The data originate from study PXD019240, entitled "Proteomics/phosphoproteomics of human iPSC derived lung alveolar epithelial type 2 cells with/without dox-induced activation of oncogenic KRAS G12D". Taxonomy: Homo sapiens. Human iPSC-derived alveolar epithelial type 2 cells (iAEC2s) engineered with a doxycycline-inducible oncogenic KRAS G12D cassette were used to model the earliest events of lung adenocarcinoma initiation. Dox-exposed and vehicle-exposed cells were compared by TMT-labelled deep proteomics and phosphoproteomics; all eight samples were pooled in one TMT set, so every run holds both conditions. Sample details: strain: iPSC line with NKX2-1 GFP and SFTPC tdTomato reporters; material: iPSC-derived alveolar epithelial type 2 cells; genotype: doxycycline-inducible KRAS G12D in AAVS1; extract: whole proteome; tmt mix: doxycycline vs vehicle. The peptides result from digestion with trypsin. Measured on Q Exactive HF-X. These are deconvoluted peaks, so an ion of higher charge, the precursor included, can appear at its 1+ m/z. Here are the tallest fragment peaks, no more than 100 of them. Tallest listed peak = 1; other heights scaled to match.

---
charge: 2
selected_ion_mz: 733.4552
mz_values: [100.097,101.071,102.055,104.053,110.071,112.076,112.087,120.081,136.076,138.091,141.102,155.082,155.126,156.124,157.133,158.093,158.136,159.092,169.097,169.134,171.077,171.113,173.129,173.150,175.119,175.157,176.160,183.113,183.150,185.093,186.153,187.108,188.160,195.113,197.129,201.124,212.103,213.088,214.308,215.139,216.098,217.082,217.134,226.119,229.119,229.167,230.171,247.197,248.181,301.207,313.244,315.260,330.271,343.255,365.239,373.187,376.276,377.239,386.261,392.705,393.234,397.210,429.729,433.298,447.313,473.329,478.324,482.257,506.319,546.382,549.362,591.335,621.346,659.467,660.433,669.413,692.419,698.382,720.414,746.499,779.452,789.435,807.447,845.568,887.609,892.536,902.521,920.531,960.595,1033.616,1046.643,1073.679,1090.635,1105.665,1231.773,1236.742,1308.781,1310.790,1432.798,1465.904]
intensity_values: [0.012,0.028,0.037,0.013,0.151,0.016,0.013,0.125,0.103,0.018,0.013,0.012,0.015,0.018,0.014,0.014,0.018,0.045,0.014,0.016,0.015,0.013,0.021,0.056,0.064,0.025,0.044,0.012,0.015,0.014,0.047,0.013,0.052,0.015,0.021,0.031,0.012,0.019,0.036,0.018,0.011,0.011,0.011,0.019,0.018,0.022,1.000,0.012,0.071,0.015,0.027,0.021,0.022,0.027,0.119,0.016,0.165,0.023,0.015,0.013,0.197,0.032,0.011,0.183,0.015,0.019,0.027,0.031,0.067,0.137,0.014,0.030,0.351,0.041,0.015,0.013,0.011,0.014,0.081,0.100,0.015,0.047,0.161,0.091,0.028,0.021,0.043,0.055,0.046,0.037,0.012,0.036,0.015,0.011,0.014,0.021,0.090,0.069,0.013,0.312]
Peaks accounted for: 230.171 is whole tag, 621.346 is b3, 1465.904 is parent, 393.234 is b1, 433.298 is y2, 376.276 is y1, 807.447 is b5, 546.382 is y3, 365.239 is a1, 136.076 is immonium Y, 746.499 is y5, 845.568 is y6, 720.414 is b4, 506.319 is b2, 920.531 is b6, 789.435 is b5-H2O, 960.595 is y7, 902.521 is b6-H2O, 659.467 is y4, 1033.616 is b7, 1073.679 is y8, 478.324 is a2, 892.536 is a6, 779.452 is a5, 1090.635 is b8, 692.419 is a4
Best hit: (tmt)-YLDVSILGK(tmt)
Posterior probability: 0.99
Formula: C63[13C]8H118N12[15N]2O18
Mass error: +0.1 ppm
Matched intensity: 64%
Cleavages seen: 8 of 8
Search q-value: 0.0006
Species: Homo sapiens
Observed mass: 1464.896 Da
Order not shown by the fragments: none